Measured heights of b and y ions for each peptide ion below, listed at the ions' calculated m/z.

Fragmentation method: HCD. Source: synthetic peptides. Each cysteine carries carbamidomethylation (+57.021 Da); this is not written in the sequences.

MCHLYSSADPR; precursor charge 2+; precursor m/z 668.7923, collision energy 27
272.172 = 1000 = y2
1065.413 = 312 = b9
429.137 = 130 = b3
795.363 = 119 = y7
542.221 = 93 = b4
705.285 = 69 = b5
908.447 = 43 = y8
523.257 = 40 = y9²⁺
632.300 = 39 = y6
175.119 = 38 = y1

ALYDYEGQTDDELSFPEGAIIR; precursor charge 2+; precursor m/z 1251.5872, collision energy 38
755.441 = 1000 = y7
175.119 = 660 = y1
529.346 = 475 = y5
902.509 = 381 = y8
185.128 = 349 = b2
989.541 = 326 = y9
1102.625 = 183 = y10
1231.668 = 182 = y11
401.287 = 158 = y3
288.203 = 152 = y2
463.219 = 141 = b4
1346.695 = 116 = y12
1461.722 = 101 = y13
1562.770 = 51 = y14
658.388 = 33 = y6

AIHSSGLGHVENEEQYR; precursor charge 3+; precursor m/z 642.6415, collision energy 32
967.412 = 1000 = y7
802.869 = 852 = y14²⁺
322.187 = 651 = b3
430.722 = 558 = b9²⁺
838.369 = 528 = y6
1066.480 = 523 = y8
759.353 = 344 = y13²⁺
871.398 = 341 = y15²⁺
723.378 = 306 = b8
602.273 = 289 = y9²⁺
595.283 = 283 = y4
175.119 = 231 = y1
466.241 = 219 = y3
630.784 = 173 = y10²⁺
724.326 = 167 = y5
715.837 = 143 = y12²⁺
794.871 = 124 = b15²⁺
338.182 = 120 = y2
409.219 = 114 = b4
1260.560 = 91 = y10
185.128 = 88 = b2
480.257 = 84 = b10²⁺
860.437 = 64 = b9
544.778 = 61 = b11²⁺
687.326 = 54 = y11²⁺
553.273 = 52 = b6
1203.539 = 50 = y9
666.357 = 49 = b7
496.251 = 29 = b5
1517.698 = 24 = y13
601.799 = 24 = b12²⁺
730.842 = 20 = b14²⁺
1430.666 = 19 = y12
533.744 = 12 = y8²⁺
1604.730 = 8 = y14
419.688 = 8 = y6²⁺
1373.644 = 7 = y11
959.506 = 7 = b10

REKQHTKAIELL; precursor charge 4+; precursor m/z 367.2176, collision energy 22
611.339 = 1000 = b10²⁺
445.589 = 979 = b11³⁺
132.102 = 469 = y1
407.895 = 373 = b10³⁺
546.817 = 292 = b9²⁺
490.275 = 125 = b8²⁺
364.881 = 97 = b9³⁺
340.185 = 54 = b5²⁺
245.186 = 30 = y2
437.254 = 28 = y11³⁺
454.757 = 27 = b7²⁺
414.246 = 21 = b3
390.709 = 19 = b6²⁺
327.186 = 17 = b8³⁺
542.305 = 12 = b4
679.363 = 8 = b5
780.411 = 8 = b6
286.151 = 6 = b2

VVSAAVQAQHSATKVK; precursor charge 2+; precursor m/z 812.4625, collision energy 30
713.394 = 1000 = y14²⁺
1097.606 = 600 = y10
739.410 = 553 = b15²⁺
428.250 = 430 = b5
1196.675 = 425 = y11
969.548 = 355 = y9
898.510 = 254 = y8
669.878 = 247 = y13²⁺
199.144 = 242 = b2
770.452 = 232 = y7
762.928 = 230 = y15²⁺
1425.781 = 227 = y14
598.841 = 175 = y11²⁺
634.359 = 166 = y12²⁺
1267.712 = 163 = y12
527.319 = 161 = b6
246.181 = 160 = y2
475.324 = 98 = y4
633.393 = 96 = y6
286.176 = 83 = b3
1149.601 = 73 = b12
147.113 = 68 = y1
1338.749 = 67 = y13
1250.649 = 66 = b13
726.414 = 56 = b8
374.276 = 55 = y3
991.532 = 53 = b10

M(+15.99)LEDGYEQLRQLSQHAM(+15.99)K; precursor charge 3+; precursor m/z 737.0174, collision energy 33
974.963 = 1000 = y16²⁺
910.441 = 837 = y15²⁺
261.127 = 701 = b2
852.928 = 672 = y14²⁺
390.169 = 440 = b3
294.148 = 338 = y2
365.185 = 293 = y3
1031.505 = 248 = y17²⁺
742.886 = 224 = y12²⁺
678.364 = 210 = y11²⁺
502.244 = 208 = y4
717.335 = 151 = y6
147.113 = 143 = y1
824.417 = 132 = y13²⁺
614.335 = 82 = y10²⁺
557.793 = 72 = y9²⁺
958.452 = 69 = b16²⁺
958.477 = 69 = y8
505.196 = 49 = b4
854.404 = 33 = b14²⁺
830.419 = 29 = y7
630.303 = 23 = y5

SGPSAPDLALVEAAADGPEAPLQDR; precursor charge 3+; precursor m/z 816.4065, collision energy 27
628.341 = 1000 = y5
925.474 = 595 = y8
982.495 = 487 = y9
463.241 = 472 = y8²⁺
1097.522 = 394 = y10
699.378 = 330 = y6
400.183 = 263 = b5
909.468 = 244 = b10
1168.559 = 203 = y11
1008.536 = 183 = b11
796.384 = 159 = b9
491.751 = 132 = y9²⁺
1137.579 = 113 = b12
314.674 = 90 = y5²⁺
175.119 = 90 = y1
1239.596 = 89 = y12
290.146 = 88 = y2
725.346 = 85 = b8
1208.616 = 75 = b13
418.204 = 74 = y3
329.146 = 73 = b4
828.421 = 69 = y7
1279.653 = 57 = b14
1024.518 = 57 = y20²⁺
584.783 = 45 = y11²⁺
1310.634 = 40 = y13
620.302 = 38 = y12²⁺
1465.717 = 37 = b16
1350.690 = 37 = b15
350.193 = 35 = y6²⁺
531.289 = 33 = y4
612.262 = 31 = b7
242.114 = 31 = b3
1522.738 = 30 = b17
549.265 = 28 = y10²⁺
1439.676 = 27 = y14
720.342 = 15 = y14²⁺
655.820 = 14 = y13²⁺
1060.037 = 14 = y21²⁺

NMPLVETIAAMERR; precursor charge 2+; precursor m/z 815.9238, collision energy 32
693.382 = 1000 = y12²⁺
175.119 = 283 = y1
331.220 = 168 = y2
758.902 = 152 = y13²⁺
1385.757 = 150 = y12
343.143 = 148 = b3
1076.552 = 143 = y9
246.091 = 121 = b2
1175.620 = 91 = y10